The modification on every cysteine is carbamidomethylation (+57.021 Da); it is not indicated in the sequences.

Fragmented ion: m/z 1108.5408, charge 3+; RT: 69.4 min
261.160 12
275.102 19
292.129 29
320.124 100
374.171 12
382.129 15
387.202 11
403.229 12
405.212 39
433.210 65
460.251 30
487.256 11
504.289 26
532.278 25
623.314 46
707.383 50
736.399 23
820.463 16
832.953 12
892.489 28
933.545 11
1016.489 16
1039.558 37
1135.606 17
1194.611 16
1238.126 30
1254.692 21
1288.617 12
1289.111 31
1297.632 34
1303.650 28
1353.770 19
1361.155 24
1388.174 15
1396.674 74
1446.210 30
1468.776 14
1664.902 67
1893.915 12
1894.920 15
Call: N(+0.98)GFLVADMSSNFCSKPVDVSKFGVIYGGAQK, probability 0.95
Chemical formula: C148H227N37O46S2 | Backbone bonds with an ion: 16 of 30 | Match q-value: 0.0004 | Observed mass: 3322.601 Da
Peak annotations:
261.160 12 internal FL
275.102 19 none
292.129 29 a(3)
320.124 100 b(3)
374.171 12 none
382.129 15 none
387.202 11 none
403.229 12 y(4)
405.212 39 a(4)
433.210 65 b(4)
460.251 30 y(5)
487.256 11 none
504.289 26 none
532.278 25 b(5)
623.314 46 y(6)
707.383 50 none
736.399 23 y(7)
820.463 16 none
832.953 12 y(16)++
892.489 28 y(9)
933.545 11 none
1016.489 16 none
1039.558 37 y(10)
1135.606 17 none
1194.611 16 y(22)++
1238.126 30 y(23)++
1254.692 21 y(12)
1288.617 12 none
1289.111 31 none
1297.632 34 none
1303.650 28 y(24)++
1353.770 19 none
1361.155 24 y(25)++
1388.174 15 y(26)-NH3++
1396.674 74 y(26)++
1446.210 30 y(27)++
1468.776 14 y(14)
1664.902 67 y(16)
1893.915 12 none
1894.920 15 none

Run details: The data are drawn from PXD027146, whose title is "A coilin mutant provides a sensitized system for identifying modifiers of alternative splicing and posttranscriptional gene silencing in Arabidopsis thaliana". The sample under study is from Arabidopsis thaliana. Recorded for this sample: strain: Col-0; material: seedlings; time: 2 weeks old. Proteolysis was carried out with trypsin. Fragmentation by HCD; spectra measured on Q Exactive.